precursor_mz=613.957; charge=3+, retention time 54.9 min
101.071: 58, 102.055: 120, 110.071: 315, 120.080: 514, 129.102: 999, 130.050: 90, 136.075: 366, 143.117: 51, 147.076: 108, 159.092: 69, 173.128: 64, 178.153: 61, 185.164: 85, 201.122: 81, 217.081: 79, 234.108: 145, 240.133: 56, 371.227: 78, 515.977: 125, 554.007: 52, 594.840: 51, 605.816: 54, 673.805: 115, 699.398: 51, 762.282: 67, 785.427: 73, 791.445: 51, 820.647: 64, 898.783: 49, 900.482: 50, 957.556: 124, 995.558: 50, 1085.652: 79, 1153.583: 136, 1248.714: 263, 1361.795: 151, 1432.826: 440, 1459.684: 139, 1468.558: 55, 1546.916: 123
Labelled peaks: 147.076 -> y1 +Q; 234.108 -> y2 +S; 785.427 -> b6; 673.805 -> b11²⁺; 1459.684 -> b12 +L; 130.050 -> y1-NH3; 217.081 -> y2-NH3; 101.071 -> Q immonium; 102.055 -> E immonium; 110.071 -> H immonium; 120.080 -> F immonium; 136.075 -> Y immonium
Matches: {"KHDKYLADMDELFSQ": "90%"}
Chemical formula: C81H122N20O27S
Backbone bonds with an ion: 5 of 14
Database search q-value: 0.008
Precursor neutral mass: 1838.849 Da

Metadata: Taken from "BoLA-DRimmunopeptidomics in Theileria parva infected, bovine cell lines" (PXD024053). The biological source of the sample is Bos taurus. There was no protease digestion in this experiment.